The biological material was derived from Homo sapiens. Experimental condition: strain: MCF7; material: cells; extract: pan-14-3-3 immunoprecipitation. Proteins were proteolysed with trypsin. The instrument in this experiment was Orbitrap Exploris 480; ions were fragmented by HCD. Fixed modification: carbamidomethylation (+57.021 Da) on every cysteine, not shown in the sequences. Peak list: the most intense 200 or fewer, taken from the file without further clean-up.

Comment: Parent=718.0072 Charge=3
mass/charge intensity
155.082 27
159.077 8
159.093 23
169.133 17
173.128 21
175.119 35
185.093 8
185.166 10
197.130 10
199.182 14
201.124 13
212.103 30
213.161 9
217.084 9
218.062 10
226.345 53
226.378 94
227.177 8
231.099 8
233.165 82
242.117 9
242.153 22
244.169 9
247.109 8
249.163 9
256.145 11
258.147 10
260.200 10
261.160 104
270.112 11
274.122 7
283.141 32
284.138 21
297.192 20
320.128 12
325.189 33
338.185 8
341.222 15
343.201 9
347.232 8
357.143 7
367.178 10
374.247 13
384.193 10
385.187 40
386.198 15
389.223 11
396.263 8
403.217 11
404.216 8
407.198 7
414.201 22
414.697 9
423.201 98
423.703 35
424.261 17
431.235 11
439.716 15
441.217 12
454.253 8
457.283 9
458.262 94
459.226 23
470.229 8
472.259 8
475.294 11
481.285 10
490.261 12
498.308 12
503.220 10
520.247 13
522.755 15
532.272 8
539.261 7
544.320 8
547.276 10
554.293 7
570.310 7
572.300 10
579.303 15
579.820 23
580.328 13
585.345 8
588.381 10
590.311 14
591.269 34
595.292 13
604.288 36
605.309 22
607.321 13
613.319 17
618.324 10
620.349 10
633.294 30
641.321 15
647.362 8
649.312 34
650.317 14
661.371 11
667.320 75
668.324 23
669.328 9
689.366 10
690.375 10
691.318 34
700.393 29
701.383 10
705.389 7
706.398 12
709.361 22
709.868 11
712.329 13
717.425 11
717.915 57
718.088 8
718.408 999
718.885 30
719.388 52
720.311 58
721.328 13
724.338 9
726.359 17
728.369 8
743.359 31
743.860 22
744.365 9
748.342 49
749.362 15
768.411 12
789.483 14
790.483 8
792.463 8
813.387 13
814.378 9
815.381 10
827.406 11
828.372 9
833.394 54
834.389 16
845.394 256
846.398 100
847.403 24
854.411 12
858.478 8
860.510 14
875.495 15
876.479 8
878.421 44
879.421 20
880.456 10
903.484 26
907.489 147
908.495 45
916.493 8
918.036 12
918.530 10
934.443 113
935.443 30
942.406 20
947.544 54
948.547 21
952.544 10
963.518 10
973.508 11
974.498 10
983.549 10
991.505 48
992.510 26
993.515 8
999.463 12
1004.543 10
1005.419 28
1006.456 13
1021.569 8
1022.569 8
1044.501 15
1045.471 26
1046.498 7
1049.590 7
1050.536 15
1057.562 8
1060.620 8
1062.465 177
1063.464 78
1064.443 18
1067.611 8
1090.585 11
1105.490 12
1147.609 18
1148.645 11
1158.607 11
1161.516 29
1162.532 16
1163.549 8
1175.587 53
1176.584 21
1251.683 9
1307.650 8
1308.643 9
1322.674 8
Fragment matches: y1 at 175.12; y3 at 403.22; y5 at 547.28; y6 at 604.29; y7 at 691.32; y8 at 748.34; y9 at 845.39; y9(2+) at 423.20; y10 at 1005.42; y10(2+) at 503.22; y11 at 1062.47; y12 at 1161.52; y16(2+) at 743.36; b2 at 284.14; b3 at 385.19; b5 at 539.26; b6 at 667.32; b9 at 878.42; b10 at 991.51; b11 at 1090.59; b12 at 1147.61; y9-NH3 at 828.37; y9-H2O(2+) at 414.20; b3-H2O at 367.18; b6-H2O at 649.31; b10-H2O at 973.51; a2 at 256.15; precursor-NH3(3+) at 712.33; internal PGG at 212.10; internal PGQ at 283.14; internal PGGL at 325.19; imm W at 159.09; y9(2+) 13C at 423.70; b6-H2O 13C at 650.32; b6 13C at 668.32; b6 13C2 at 669.33; y16(2+) 13C at 743.86; y16(2+) 13C2 at 744.37; y9 13C at 846.40; y9 13C2 at 847.40; b9 13C at 879.42; b10 13C at 992.51; b10 13C2 at 993.52; y11 13C at 1063.46
Likeliest peptide: PWTPGQPGGLVGCPGSGGSPMR, probability 0.99
Formula: C92H142N28O28S2
Monoisotopic mass: 2150.9990 Da
Share of listed intensity explained: 30%
Cleavages seen: 15 of 21
Taxon: Homo sapiens
Order taken from the database: P1-W2, P4-G5, P7-G9, G18-S19, P20-M21